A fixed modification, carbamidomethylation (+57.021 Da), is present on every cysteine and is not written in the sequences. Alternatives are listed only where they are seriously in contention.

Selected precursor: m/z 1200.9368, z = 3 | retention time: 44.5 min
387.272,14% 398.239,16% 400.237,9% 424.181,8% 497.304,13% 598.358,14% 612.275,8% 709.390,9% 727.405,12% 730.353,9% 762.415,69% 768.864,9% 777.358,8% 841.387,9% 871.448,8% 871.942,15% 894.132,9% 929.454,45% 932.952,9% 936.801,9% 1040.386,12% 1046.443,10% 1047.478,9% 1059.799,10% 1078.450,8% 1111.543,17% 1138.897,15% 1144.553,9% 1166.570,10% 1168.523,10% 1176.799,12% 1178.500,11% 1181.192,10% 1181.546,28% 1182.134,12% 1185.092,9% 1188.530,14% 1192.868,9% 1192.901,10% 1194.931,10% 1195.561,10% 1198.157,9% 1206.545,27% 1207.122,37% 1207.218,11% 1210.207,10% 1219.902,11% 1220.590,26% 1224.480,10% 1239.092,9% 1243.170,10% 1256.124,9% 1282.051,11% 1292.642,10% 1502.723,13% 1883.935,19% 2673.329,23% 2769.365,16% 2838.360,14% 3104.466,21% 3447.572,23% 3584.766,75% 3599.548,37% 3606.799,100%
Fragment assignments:
387.272 y3
762.415 y6
1207.122 y22++
3104.466 y29
398.239 b4
497.304 b5
598.358 b6
727.405 b7
929.454 b9
1188.530 b12
1239.092 b24++
1256.124 y23-NH3++
2769.365 y26-H2O
709.390 b7-H2O
1194.931 precursor-H2O+++
Putative IDs:
1) LGVQVTESDGSDGQQTLLHAPEITSGFAPYDLVR | 0.90
Modifications: none; Elemental formula: C157H246N42O55; Error: +3.9 ppm; Matched intensity: 28%; Bonds covered: 9 of 33; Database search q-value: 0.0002; Source protein: UDP-N-acetylglucosamine 1-carboxyvinyltransferase (murA, B8GZB1); Protein positions: 60-93; Taxon: Caulobacter vibrioides; Order taken from the database: L1-Q4, S8-D9, G10-D12, G13-T24, S25-A28, P29-D31, L32-R34

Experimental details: The sample was taken from Caulobacter vibrioides NA1000. Experimental condition: strain: NA1000; material: whole cells. Protease used: trypsin. The measurements were made on timsTOF Pro.